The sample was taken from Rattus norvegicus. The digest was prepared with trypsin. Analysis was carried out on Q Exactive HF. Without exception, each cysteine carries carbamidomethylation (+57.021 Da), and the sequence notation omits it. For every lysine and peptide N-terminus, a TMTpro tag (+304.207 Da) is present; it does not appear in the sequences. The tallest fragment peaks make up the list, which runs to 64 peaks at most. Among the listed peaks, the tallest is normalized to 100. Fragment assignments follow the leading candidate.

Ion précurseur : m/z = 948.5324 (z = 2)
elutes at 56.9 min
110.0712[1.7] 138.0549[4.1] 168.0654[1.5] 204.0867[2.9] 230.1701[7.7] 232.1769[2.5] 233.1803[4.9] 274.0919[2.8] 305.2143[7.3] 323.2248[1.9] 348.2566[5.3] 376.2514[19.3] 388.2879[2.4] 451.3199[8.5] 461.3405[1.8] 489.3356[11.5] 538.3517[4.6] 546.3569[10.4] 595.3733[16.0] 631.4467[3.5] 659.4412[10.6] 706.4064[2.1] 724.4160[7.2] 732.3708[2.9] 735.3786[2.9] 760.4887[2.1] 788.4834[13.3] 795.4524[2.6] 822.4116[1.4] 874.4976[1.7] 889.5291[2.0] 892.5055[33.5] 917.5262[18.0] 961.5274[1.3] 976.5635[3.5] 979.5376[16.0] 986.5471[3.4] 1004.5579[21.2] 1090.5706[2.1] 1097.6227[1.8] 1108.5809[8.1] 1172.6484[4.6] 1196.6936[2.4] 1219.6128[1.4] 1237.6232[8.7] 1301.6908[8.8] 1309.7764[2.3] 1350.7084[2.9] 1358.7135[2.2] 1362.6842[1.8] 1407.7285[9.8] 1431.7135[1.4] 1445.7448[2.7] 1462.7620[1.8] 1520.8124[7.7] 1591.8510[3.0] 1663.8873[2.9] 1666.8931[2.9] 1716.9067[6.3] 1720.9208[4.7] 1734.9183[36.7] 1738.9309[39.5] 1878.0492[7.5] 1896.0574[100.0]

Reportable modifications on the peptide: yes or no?
Negative.

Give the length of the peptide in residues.
The peptide has 13 residues.

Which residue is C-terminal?
Lysine, symbol K.

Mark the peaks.
451.3199 = y1, 538.3517 = y2, 595.3733 = y3, 724.4160 = y4, 795.4524 = y5, 892.5055 = y6, 979.5376 = y7, 1108.5809 = y8, 1237.6232 = y9, 1350.7084 = y10, 1407.7285 = y11, 1520.8124 = y12, 376.2514 = b1, 489.3356 = b2, 546.3569 = b3, 659.4412 = b4, 788.4834 = b5, 917.5262 = b6, 1004.5579 = b7, 1172.6484 = b9, 1301.6908 = b10, 1358.7135 = b11, 1445.7448 = b12, 706.4064 = y4-H2O, 874.4976 = y6-H2O, 961.5274 = y7-H2O, 1090.5706 = y8-H2O, 1219.6128 = y9-H2O, 986.5471 = b7-H2O, 348.2566 = a1, 461.3405 = a2, 631.4467 = a4, 760.4887 = a5, 889.5291 = a6, 976.5635 = a7, 1896.0574 = p, 305.2143 = cleaved tag

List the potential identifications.
ALGLEESPAEGSK
Certainty: 99%

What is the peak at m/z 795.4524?
At m/z 795.4524 the ion is y5, which denotes the last 5 residues (AEGSK), charge 1+.

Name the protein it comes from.
Microtubule-associated protein 1A (Map1a, P34926), residues 1588 to 1600; the same sequence is also encoded elsewhere (other genes: 1).

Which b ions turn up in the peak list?
b1, b2, b3, b4, b5, b6, b7, b9, b10, b11 and b12.

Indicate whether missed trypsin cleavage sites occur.
No, none.